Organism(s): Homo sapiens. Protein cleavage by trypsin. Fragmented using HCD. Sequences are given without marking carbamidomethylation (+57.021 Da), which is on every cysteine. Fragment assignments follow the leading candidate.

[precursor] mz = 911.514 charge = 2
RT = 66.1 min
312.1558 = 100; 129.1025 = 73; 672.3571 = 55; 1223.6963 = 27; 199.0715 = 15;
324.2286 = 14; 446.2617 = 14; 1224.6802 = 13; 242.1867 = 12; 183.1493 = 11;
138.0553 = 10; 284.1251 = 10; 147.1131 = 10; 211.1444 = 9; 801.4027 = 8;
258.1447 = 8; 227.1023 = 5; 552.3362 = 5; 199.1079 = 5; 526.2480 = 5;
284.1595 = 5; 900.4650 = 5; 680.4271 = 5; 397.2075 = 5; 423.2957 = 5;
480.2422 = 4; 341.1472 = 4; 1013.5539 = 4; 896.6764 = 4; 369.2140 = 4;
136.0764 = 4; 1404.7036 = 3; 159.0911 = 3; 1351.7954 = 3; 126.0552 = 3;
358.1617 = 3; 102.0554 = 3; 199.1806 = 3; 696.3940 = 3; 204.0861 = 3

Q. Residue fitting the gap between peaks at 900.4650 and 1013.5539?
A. gap=113.0889; residue=leucine or isoleucine (L/I); residue mass=113.0841

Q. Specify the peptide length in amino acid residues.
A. 16 residues in total.

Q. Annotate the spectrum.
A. imm. E at 102.0554; y1-H2O at 129.1025; y1 at 147.1131; y2-H2O at 258.1447; internal PEG at 284.1251; internal PLL at 324.2286; b3 at 358.1617; internal PEGL at 397.2075; internal PLLV at 423.2957; y4 at 446.2617; internal PEGLE at 526.2480; internal PLLVE at 552.3362; y6 at 672.3571; b6 at 696.3940; y7 at 801.4027; y8 at 900.4650; y9 at 1013.5539; y11 at 1223.6963; y12 at 1351.7954

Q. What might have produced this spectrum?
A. (ac)-DTVIKPLLVEPEGLEK
Estimated probability: 99%

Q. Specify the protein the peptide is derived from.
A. Alpha-2-macroglobulin (A2M, P01023), residues 897 to 912.

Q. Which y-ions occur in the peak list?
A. y1, y4, y6, y7, y8, y9, y11 and y12.

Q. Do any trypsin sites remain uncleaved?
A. Count: 0.

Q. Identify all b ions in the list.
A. b3 and b6.